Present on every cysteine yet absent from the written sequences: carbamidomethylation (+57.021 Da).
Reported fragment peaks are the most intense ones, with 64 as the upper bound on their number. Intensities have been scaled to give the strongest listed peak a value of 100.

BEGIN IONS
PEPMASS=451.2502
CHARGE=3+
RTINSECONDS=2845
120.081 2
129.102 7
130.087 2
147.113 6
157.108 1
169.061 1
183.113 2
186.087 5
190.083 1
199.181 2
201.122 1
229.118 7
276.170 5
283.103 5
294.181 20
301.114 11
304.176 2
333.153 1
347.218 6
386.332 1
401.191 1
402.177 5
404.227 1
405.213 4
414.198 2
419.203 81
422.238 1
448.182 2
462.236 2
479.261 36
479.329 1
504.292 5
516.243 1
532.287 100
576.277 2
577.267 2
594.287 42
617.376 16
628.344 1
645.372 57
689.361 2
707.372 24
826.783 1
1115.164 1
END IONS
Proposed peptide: RFDLLLDGQFK
How sure: 99%
Other candidates: none close
Modified residues: none | Monoisotopic mass: 1350.7296 Da | Explained intensity: 95% | Bond coverage: 9 of 10 | Taxon: Homo sapiens | Measured neutral mass: 1350.729 Da
Annotated peaks:
532.29 b4
419.20 b3
645.37 b5
594.29 y5
479.26 y4
707.37 y6
294.18 y2
617.38 a5
301.11 int(DGQ)
129.10 y1-H2O
229.12 int(DL)
147.11 y1
402.18 b3-NH3
276.17 y2-H2O
504.29 a4
186.09 int(GQ)
405.21 y3-NH3
448.18 int(DGQF)
130.09 y1-NH3
577.27 y5-NH3
462.24 y4-NH3
414.20 int(LDGQ)
304.18 b2
576.28 y5-H2O
120.08 imm F
689.36 y6-H2O
401.19 b3-H2O
201.12 int(DL-CO)
333.15 int(GQF)
404.23 y3-H2O
628.34 b5-NH3
422.24 y3

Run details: In terms of species, the sample is from Homo sapiens. The digesting enzyme was trypsin. How were the ions fragmented? By HCD.